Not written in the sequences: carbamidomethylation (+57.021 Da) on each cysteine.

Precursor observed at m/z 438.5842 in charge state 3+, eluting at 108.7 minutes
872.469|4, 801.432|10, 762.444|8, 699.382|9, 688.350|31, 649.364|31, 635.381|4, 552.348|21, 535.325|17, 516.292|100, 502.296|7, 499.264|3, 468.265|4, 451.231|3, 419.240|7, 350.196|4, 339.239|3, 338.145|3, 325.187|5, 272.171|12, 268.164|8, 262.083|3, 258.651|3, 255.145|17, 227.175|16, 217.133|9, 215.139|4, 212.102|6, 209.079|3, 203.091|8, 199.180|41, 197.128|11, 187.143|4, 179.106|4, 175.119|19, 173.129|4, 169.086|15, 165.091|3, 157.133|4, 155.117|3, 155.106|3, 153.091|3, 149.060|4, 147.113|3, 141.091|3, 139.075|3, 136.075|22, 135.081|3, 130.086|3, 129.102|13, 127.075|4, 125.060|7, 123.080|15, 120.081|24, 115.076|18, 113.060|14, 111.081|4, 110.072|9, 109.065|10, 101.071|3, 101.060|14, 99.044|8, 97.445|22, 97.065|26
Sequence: [Delta:H(2)C(2)]-KLAVNM[Oxidation]VPFPR
Match confidence: 70%
Ions assigned: 516.292 y4; 120.081 immonium F; 552.348 b5; 175.119 y1; 255.145 y2-NH3; 535.325 b5-NH3; 272.171 y2; 699.382 b6; 268.164 b5-NH3 2+; 419.240 y3; 350.196 b6 2+; 339.239 b3; 155.117 b1; 258.651 y4 2+; 499.264 y4-NH3

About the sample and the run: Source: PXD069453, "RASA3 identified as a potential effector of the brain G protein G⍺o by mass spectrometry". Sample organism: Mus musculus. Experimental condition: material: whole brain lysate immunoprecipitate; treatment: anti-Gαo IP, GDP; dose: 100 µM nucleotide; extract: gel plug in-gel tryptic digest. Digestion protease: trypsin. Fragment spectra were generated by HCD and measured on Q Exactive Plus.